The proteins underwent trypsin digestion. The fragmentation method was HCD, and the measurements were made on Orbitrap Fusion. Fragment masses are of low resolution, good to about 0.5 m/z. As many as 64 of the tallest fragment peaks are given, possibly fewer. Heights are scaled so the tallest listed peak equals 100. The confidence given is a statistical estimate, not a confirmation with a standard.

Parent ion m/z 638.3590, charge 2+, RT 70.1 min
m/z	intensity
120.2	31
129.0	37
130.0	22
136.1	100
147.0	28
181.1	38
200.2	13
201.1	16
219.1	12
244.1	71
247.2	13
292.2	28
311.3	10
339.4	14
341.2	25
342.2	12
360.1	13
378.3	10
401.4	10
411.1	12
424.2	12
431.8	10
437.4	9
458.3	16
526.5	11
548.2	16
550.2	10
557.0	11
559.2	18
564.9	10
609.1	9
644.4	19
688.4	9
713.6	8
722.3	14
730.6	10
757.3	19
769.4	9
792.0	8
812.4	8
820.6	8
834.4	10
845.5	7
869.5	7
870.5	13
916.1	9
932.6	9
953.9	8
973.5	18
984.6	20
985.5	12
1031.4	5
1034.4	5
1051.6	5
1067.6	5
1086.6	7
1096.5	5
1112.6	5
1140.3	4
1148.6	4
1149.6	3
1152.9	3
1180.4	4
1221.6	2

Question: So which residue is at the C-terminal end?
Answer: K, that is, lysine.

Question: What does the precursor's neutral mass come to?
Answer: From (m/z − 1.00728) × 2 we get 1274.703 Da.

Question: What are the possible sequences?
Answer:
  YQNLLWTIPK - 99%

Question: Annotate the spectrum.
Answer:
y1	147.0
y2	244.1
y4	458.3
y5	644.4
y6	757.3
y7	870.5
y8	984.6
y9 2+	557.0
b2	292.2
y1-H2O	129.0
y8 isotope	985.5

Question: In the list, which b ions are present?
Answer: b2.

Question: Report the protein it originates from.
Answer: LOC100037223 protein (arhgap18.L, A2VDD1), residues 516 to 525 (shared; other genes: 1).

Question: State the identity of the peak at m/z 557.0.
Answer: Assignment for m/z 557.0: y9 2+, i.e. the last 9 residues (QNLLWTIPK), charge 2+.

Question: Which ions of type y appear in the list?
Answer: y1, y2, y4, y5, y6, y7, y8 and y9.